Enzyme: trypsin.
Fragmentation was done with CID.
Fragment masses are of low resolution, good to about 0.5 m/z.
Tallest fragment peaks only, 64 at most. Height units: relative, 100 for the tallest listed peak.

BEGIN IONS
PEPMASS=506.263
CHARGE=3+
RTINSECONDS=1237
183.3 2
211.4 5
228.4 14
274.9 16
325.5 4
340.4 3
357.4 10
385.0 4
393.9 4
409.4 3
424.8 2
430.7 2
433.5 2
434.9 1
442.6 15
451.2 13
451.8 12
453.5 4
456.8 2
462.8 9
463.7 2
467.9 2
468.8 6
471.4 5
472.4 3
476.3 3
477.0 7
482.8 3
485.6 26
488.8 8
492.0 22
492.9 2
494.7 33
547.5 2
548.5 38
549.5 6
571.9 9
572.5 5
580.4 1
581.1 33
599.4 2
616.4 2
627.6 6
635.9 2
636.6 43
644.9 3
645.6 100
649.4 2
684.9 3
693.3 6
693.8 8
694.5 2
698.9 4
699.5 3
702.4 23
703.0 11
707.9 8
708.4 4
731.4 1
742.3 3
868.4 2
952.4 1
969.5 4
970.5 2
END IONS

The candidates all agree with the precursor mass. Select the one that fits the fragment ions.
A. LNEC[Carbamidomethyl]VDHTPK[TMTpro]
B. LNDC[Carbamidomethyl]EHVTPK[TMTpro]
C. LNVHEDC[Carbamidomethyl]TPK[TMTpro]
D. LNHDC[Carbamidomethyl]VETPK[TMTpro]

LNEC[Carbamidomethyl]VDHTPK[TMTpro], candidate A. Matched ions (b and y): 17 for A, 13 for B, 14 for C and 13 for D.

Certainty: near certain, 99%
Peaks accounted for: 645.6 = y8^2, 636.6 = y8-H2O^2, 548.5 = y2, 581.1 = y7^2, 485.6 = b8^2, 702.4 = y9^2, 492.0 = y6-H2O^2, 274.9 = y2^2, 442.6 = y5-H2O^2, 228.4 = b2, 451.2 = y1 or y5^2, 357.4 = b3 or b6-H2O^2, 571.9 = y7-H2O^2, 462.8 = y9-H2O^3, 549.5 = y2 isotope, 211.4 = b2-NH3, 393.9 = y4^2, 969.5 = b8, 325.5 = y3^2, 340.4 = b3-NH3, 616.4 = b5, 649.4 = y3, 970.5 = b8 isotope